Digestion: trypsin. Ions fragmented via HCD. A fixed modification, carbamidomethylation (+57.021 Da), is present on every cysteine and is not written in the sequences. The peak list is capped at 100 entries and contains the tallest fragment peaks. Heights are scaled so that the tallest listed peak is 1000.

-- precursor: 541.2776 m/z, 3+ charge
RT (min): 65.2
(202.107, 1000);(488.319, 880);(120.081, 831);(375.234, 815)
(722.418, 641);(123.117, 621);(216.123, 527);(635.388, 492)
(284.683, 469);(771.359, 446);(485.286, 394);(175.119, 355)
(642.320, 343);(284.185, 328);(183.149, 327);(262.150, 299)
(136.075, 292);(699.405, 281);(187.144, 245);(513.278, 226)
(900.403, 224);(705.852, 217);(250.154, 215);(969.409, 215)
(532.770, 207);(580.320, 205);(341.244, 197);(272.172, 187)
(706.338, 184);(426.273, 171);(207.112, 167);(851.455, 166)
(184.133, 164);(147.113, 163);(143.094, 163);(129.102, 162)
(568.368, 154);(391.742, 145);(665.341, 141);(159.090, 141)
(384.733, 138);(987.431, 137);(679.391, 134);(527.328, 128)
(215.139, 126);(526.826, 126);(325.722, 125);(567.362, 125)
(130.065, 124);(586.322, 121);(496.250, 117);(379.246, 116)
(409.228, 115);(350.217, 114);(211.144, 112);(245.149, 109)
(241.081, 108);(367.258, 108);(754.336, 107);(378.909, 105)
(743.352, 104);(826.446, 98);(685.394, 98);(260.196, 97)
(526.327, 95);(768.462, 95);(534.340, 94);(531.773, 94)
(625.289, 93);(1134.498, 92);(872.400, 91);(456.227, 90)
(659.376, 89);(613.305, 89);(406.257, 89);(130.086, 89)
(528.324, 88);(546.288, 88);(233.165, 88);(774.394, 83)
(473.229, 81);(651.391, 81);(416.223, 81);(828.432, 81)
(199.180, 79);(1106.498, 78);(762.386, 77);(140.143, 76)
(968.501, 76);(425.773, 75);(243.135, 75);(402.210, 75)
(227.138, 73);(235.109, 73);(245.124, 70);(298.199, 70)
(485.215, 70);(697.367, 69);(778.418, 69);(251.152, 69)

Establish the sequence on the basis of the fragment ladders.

The precursor at m/z 541.2776 with charge 3+ has a neutral mass of 1620.811 Da.

y ladder as read from the C-terminus, with water plus a proton (19.018) as the base:
y1 175.119: +156.101 = R
y2 262.150: +87.031 = S
y3 375.234: +113.084 = L/I
y4 488.319: +113.085 = L/I
y5 635.388: +147.069 = F
y6 722.418: +87.030 = S
y7 851.455: +129.037 = E
MH+ exceeds the last y ion by 770.36, corresponding to unidentified residues

b ladder, read from the N-terminal end, beginning with a proton (1.007):
b(n) 513.278: +512.271 = unidentified residues
b(n) 642.320: +129.042 = E
b(n) 771.359: +129.039 = E
b(n) 900.403: +129.044 = E
b(n) 987.431: +87.028 = S
b(n) 1134.498: +147.067 = F

Sequence with mass gaps: [512.271 Da]EEESFLLSR. Any L could be I.

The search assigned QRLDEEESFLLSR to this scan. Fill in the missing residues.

512.271 Da is QRLD, whose residues add up to 512.271.
Peptide mass: 1620.811 Da (calculated).

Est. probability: 99%
What each peak is: 120.08 immonium F, 175.12 y1, 245.12 y2-NH3, 262.15 y2, 375.23 y3, 485.22 b8-H2O^2, 488.32 y4, 496.25 b4-NH3, 513.28 b4, 625.29 b5-NH3, 635.39 y5, 642.32 b5, 722.42 y6, 754.34 b6-NH3, 771.36 b6, 851.46 y7, 900.40 b7, 987.43 b8, 1134.50 b9